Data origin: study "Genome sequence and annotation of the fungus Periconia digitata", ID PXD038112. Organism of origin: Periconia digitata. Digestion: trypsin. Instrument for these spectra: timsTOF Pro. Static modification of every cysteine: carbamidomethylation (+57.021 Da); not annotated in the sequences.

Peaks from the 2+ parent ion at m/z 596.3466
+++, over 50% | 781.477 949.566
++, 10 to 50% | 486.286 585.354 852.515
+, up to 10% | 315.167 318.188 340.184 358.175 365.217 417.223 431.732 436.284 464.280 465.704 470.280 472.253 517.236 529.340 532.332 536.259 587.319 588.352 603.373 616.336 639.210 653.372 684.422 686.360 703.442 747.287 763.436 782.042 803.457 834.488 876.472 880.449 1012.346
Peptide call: [Acetyl]-SIPAPVVPLEK
Match confidence: 99%
Molecular formula: C56H94N12O16; Monoisotopic mass: 1190.6911 Da; Intensity explained: 81%; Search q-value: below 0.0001; From protein: Mitochondrial import receptor subunit TOM40 (PDIGIT_LOCUS5689, A0A9W4XPI5); Protein's organism: Periconia digitata; Neutral mass: 1190.679 Da; Stretches of unproven order: S1-I2, L9-K11
Ion assignments: 340.18 (b3), 365.22 (int PAPV), 464.28 (int PAPVV), 486.29 (y4), 585.35 (y5), 684.42 (y6), 781.48 (y7), 803.46 (b8), 834.49 (y8-H2O), 852.52 (y8), 949.57 (y9)